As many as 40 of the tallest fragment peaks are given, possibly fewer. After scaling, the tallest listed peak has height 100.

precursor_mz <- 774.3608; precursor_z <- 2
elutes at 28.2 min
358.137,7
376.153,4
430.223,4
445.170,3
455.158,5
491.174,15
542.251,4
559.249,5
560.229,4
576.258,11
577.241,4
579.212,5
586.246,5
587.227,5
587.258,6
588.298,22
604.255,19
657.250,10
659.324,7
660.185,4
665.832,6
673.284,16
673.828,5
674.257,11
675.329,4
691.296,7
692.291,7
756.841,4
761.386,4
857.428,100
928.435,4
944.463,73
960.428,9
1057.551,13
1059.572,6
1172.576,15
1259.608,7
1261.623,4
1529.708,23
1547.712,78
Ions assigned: b(4)-H2O (358.14), b(4) (376.15), b(5) (491.17), b(6)-H2O (586.25), b(6)-NH3 (587.23), y(5) (588.30), b(6) (604.26), y(6) (659.32), b(7)-H2O (673.28), y(13)^2+ (673.83), b(7)-NH3 (674.26), b(7) (691.30), y(8) (857.43), y(9) (944.46), b(10) (960.43), y(10) (1057.55), y(11) (1172.58), y(12) (1259.61), precursor (1547.71)
Match: NSSSDISPTAGQMPR (0.99)
Molecular formula: C61H102N20O25S; Explained intensity: 77%; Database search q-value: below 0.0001; Residues the ladder does not order: N1-S2, P8-T9, G11-R15

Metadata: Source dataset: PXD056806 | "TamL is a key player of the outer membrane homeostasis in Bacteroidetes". Material from Flavobacterium johnsoniae was analysed. Conditions of this sample: medium: CYE medium. The proteins had been digested by trypsin. The measurements were made on timsTOF Pro.